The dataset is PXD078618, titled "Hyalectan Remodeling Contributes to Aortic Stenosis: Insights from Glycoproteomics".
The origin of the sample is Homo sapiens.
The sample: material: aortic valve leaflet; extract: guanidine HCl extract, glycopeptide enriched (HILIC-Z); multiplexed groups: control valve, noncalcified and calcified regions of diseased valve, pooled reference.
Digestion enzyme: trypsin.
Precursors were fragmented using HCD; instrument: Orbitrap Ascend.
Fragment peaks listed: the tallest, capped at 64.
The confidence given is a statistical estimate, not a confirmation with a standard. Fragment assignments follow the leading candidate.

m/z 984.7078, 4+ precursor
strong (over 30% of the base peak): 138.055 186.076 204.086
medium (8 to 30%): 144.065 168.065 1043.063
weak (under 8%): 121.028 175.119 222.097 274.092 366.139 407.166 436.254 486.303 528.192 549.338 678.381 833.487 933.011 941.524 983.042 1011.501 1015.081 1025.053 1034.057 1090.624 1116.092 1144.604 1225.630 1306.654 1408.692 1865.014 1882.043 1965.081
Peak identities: 175.119 (y1), 486.303 (y4), 833.487 (y7), 1090.624 (y10), 436.254 (b1), 549.338 (b2), 678.381 (b3), 138.055 (oxonium HexNAc fragment), 144.065 (oxonium HexNAc fragment), 168.065 (oxonium HexNAc-2H2O), 186.076 (oxonium HexNAc-H2O), 204.086 (oxonium HexNAc), 366.139 (oxonium HexHexNAc), 528.192 (oxonium Hex2HexNAc), 941.524 (Y0^2), 1043.063 (Y1^2), 1116.092 (Y1+Fuc^2), 1144.604 (Y2^2), 1225.630 (Y3^2), 1306.654 (Y4^2), 1882.043 (Y0)
Ranked matches:
1) [TMTpro]-MIEN[Glycan:HexNAc7Hex3Fuc1]GSLSFLPTLR (very likely)
Mods: a TMTpro tag on the N-terminus and an N-glycan of composition HexNAc7Hex3Fuc1 on N4 | Calculated monoisotopic mass: 3934.8075 Da | Error: -1.4 ppm | Cleavages seen: 7 of 13 | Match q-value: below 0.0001 | Source protein: Biglycan (BGN, P21810) | Residues: 267-280 | Measured neutral mass: 3934.802 Da | Order not fixed by the main ion series: G5-L7, S8-L10, P11-L13